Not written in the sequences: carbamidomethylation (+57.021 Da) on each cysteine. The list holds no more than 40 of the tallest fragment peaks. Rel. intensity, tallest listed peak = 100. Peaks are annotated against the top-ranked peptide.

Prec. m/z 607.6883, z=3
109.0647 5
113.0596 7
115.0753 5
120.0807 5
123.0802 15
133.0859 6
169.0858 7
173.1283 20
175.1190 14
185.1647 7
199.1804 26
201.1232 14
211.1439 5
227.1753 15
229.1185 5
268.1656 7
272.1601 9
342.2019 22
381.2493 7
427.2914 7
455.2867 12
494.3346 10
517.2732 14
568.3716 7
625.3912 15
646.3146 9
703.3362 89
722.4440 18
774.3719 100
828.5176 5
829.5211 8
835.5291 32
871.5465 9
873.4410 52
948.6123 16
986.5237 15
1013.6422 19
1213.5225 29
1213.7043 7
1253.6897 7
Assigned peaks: none
Proposed sequence: unassigned
Precursor neutral mass: 1820.043 Da

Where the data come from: Sample from Nicotiana benthamiana. Peptides were produced with trypsin as the protease. Fragment peaks have been charge-reduced to 1+ wherever their charge could be determined.